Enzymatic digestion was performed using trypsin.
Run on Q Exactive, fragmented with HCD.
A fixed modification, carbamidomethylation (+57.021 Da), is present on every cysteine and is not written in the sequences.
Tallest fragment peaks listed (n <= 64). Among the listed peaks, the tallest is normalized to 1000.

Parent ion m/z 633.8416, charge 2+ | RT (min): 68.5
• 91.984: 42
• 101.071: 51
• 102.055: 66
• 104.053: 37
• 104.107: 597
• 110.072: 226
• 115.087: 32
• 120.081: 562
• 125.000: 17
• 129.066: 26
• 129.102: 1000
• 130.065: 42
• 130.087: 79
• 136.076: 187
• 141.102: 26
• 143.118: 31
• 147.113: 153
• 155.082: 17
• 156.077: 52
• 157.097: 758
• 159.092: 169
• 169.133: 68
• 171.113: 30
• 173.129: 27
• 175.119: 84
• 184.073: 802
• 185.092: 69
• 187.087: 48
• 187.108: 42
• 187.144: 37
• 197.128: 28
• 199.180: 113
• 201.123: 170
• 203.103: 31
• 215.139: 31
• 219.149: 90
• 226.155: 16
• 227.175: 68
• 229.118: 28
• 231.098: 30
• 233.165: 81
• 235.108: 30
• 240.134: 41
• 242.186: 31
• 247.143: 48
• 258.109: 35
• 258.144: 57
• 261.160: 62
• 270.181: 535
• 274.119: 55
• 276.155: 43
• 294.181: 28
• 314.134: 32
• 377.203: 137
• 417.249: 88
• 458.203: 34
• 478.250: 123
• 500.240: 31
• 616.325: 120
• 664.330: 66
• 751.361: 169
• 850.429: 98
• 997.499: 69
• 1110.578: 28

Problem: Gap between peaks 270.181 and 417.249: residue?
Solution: Observed difference: 147.068. Matching residue: phenylalanine (F). Residue mass: 147.068.

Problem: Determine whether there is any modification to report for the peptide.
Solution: Yes, it has carbamylation on the N-terminus.

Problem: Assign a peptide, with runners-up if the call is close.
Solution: [+43.0058]-ILFVSWTTEK (0.90)

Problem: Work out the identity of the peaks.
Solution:
- 147.113: y1
- 276.155: y2
- 377.203: y3
- 478.250: y4
- 664.330: y5
- 751.361: y6
- 850.429: y7
- 997.499: y8
- 1110.578: y9
- 157.097: b1
- 270.181: b2
- 417.249: b3
- 130.087: y1-NH3
- 258.144: y2-H2O
- 129.102: a1
- 242.186: a2
- 185.092: internal TT-H2O
- 187.108: internal VS
- 203.103: internal TT
- 219.149: internal FV-CO
- 231.098: internal TE
- 233.165: internal LF-CO
- 247.143: internal FV
- 261.160: internal LF
- 274.119: internal SW
- 102.055: immonium E
- 120.081: immonium F
- 159.092: immonium W

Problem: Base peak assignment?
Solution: m/z 129.102: a1, the first residue (I), charge 1+, minus CO.

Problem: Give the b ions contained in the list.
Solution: b1, b2 and b3.

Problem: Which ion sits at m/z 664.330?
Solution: m/z 664.330 is due to y5, that is, the last 5 residues (WTTEK), charge 1+.